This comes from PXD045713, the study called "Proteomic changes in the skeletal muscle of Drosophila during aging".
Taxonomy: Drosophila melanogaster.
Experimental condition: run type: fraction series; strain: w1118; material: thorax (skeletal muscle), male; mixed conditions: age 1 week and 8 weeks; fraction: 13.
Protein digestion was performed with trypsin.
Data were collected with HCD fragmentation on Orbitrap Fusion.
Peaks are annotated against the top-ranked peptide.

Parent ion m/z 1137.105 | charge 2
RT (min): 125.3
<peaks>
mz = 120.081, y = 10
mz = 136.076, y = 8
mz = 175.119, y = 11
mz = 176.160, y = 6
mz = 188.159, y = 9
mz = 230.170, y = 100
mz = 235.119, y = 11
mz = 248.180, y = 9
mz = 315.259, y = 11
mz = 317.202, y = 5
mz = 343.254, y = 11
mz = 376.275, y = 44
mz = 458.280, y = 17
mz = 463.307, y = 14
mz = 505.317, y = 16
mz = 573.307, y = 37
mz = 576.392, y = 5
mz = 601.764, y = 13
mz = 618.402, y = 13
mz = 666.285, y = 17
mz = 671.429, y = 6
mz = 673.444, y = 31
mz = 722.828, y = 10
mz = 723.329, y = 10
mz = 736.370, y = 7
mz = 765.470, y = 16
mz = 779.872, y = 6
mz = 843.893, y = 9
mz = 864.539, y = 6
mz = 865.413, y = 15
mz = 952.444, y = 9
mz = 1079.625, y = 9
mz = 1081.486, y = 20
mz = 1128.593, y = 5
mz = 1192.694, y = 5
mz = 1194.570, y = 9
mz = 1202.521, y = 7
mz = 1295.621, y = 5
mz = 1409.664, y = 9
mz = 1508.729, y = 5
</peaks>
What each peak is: 230.17 [whole tag]; 376.28 [y1]; 573.31 [b3]; 1081.49 [b7]; 458.28 [b2]; 505.32 [y2]; 765.47 [y4]; 865.41 [b5]; 618.40 [y3]; 343.25 [b1]; 315.26 [a1]; 120.08 [F immonium]; 1194.57 [b8]; 1409.66 [b10]; 952.44 [b6]; 1079.63 [y7]; 136.08 [Y immonium]; 736.37 [b4]; 864.54 [y5]; 1128.59 [parent-NH3^2]; 1295.62 [b9]; 1508.73 [b11]
Likeliest peptide: (tmt)-LDDYESEITNVFLEK(tmt)
Conf.: high, 99%
PTMs: a TMT 6/10/11-plex tag on the N-terminus and a TMT 6/10/11-plex tag on K15 | Theoretical neutral mass: 2272.1880 Da | Matched intensity: 68% | Backbone bonds with an ion: 14 of 14 | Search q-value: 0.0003 | Precursor neutral mass: 2272.195 Da | Stretches of unproven order: none